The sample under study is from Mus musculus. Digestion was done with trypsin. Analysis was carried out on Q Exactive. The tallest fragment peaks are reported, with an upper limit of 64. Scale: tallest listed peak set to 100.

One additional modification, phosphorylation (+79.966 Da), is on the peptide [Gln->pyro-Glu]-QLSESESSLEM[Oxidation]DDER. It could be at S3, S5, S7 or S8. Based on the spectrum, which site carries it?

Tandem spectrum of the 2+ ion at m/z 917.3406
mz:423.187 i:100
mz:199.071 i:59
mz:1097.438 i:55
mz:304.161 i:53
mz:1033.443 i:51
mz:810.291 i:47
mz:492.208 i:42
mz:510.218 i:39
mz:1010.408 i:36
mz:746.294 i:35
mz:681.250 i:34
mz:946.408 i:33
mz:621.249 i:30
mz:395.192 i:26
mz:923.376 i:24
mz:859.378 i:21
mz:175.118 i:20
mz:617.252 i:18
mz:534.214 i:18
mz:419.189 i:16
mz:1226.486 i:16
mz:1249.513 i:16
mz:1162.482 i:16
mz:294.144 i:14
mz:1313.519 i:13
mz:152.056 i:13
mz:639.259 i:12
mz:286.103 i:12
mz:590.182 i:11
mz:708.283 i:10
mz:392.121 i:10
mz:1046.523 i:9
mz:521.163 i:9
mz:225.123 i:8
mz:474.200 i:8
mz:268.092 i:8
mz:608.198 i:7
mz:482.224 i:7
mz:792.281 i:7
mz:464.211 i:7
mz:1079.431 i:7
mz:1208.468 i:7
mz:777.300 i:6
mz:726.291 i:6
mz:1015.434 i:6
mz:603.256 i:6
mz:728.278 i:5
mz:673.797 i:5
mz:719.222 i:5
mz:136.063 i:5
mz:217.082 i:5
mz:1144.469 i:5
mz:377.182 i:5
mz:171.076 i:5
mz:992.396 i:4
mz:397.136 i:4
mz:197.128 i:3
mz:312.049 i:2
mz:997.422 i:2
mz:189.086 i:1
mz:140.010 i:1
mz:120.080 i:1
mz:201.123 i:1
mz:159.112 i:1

S3 is the site: [Gln->pyro-Glu]-QLS[Phospho]ESESSLEM[Oxidation]DDER. Take b3 at 392.121, b4 at 521.163 and y11 at 1313.519: this evidence fits S3 and not S5. y9 at 1097.438, y10 at 1226.486 and y11 at 1313.519: consistent with S3, not with S7. It is S3, and not S8, that fits y8 at 1010.408, y9 at 1097.438 and y10 at 1226.486.

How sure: 0.99
Matched peaks: 423.187: b4-H3PO4; 199.071: int ES-H2O; 1097.438: y9; 304.161: y2; 1033.443: y9-CH4SO; 810.291: y6; 510.218: b5-H3PO4; 1010.408: y8; 746.294: y6-CH4SO; 681.250: y5; 946.408: y8-CH4SO; 923.376: y7; 859.378: y7-CH4SO; 175.118: y1; 617.252: y5-CH4SO; 534.214: y4; 419.189: y3; 1226.486: y10; 1249.513: y11-CH4SO; 1162.482: y10-CH4SO; 294.144: b3-H3PO4; 1313.519: y11; 639.259: b6-H3PO4; 590.182: b5-H2O; 392.121: b3; 521.163: b4; 225.123: b2; 608.198: b5; 792.281: y6-H2O; 1079.431: y9-H2O; 1208.468: y10-H2O; 726.291: b7-H3PO4; 719.222: b6-H2O; 217.082: int ES; 992.396: y8-H2O; 197.128: a2; 189.086: int ES-CO; 201.123: int SL